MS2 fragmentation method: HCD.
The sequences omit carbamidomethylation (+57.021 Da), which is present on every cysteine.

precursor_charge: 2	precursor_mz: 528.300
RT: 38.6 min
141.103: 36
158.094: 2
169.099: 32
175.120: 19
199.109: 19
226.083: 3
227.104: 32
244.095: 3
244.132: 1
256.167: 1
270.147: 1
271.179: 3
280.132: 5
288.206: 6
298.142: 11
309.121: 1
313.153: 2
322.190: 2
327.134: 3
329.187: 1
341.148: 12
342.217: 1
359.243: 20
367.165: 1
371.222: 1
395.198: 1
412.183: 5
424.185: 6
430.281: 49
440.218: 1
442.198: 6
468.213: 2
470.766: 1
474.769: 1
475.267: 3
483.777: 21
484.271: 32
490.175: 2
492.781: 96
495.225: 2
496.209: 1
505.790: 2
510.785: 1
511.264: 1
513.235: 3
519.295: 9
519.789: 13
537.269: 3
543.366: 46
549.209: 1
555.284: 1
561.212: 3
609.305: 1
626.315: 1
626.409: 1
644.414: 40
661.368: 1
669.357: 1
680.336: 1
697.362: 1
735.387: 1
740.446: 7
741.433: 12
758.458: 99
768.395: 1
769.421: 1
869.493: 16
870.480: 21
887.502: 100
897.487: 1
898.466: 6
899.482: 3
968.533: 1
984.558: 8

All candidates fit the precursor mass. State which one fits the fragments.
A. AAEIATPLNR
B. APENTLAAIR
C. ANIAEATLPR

Select B (APENTLAAIR). Matched b and y ions: 3 for A, 17 for B and 3 for C.

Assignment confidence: near certain
Matched peaks: y1 175.120, y2 288.206, y3 359.243, y4 430.281, y5 543.366, y6 644.414, y7 758.458, y8 887.502, y9 984.558, y9^2 492.781, b2 169.099, b3 298.142, b4 412.183, b5 513.235, b6 626.315, b7 697.362, b8 768.395, y1-17 158.094, y2-17 271.179, y3-17 342.217, y6-18 626.409, y7-18 740.446, y7-17 741.433, y7-17^2 371.222, y8-18 869.493, y8-17 870.480, y9-18^2 483.777, y9-17^2 484.271, b3-18 280.132, b5-18 495.225, b5-17 496.209, b7-17 680.336, a2 141.103, a3 270.147, p-18^2 519.295, p-17^2 519.789, internal PE-28 199.109, internal EN-18 226.083, internal PE 227.104, internal EN 244.095, internal LAA 256.167, internal NTL 329.187, internal PEN 341.148, internal PENT 442.198, internal PENTL 555.284